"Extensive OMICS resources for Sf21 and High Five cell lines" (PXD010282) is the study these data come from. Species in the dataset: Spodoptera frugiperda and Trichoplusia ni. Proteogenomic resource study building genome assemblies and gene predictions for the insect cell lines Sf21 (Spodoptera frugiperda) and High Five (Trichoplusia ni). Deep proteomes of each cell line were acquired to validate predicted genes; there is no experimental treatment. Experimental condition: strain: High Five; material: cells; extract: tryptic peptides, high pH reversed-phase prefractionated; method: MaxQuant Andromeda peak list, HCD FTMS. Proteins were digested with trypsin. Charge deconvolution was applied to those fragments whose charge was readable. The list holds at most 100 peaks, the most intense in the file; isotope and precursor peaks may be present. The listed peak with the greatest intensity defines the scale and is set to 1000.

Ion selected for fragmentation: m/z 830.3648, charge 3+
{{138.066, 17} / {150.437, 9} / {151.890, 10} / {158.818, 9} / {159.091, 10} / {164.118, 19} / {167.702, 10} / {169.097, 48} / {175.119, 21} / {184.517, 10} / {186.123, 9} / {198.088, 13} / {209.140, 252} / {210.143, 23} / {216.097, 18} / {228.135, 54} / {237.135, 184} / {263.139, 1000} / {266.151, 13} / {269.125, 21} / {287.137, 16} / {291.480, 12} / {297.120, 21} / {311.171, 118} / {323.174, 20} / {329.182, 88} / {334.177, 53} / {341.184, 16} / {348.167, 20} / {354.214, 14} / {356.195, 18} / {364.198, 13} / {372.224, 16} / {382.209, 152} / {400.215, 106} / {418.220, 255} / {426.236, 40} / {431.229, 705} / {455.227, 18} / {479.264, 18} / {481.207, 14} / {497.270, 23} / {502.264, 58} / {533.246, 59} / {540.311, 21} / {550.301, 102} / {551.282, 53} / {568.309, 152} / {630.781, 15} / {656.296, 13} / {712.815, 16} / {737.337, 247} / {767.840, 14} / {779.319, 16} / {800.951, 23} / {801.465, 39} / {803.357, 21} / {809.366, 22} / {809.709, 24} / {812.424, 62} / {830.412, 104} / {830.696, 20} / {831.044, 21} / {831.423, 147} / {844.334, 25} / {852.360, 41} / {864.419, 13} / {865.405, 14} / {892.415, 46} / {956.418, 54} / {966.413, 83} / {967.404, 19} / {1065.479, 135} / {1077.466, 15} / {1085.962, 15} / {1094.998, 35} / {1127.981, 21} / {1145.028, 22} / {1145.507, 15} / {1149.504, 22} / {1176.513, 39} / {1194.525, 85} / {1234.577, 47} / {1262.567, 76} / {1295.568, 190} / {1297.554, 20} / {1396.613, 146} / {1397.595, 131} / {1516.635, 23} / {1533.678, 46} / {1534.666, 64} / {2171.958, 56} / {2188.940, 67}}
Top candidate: HVEDNTM[Oxidation]LHTTEVNDGFDWGR
Chance of being right: 99%
Mods: oxidation on M7
Elemental formula: C105H153N31O38S
Calculated mass: 2488.0714 Da
Error: +0.5 ppm
Protein match: Large subunit GTPase 1 homolog (LOC113497577, A0A7E5VXX6)
Precursor neutral mass: 2488.073 Da
Annotation: 418.220 -> y3, 209.140 -> a2, 737.337 -> y6, 1295.568 -> b11, 237.135 -> b2, 1396.613 -> y12, 1065.479 -> y9, 1194.525 -> b10, 966.413 -> y8, 533.246 -> y4, 956.418 -> b8, 892.415 -> b8-CH4SO, 1533.678 -> y13, 852.360 -> y7, 1176.513 -> y20++, 210.143 -> a2 M+1, 1516.635 -> y13-NH3, 175.119 -> y1, 348.167 -> b3-H2O, 712.815 -> b12++, 481.207 -> b4, 159.091 -> imm(W)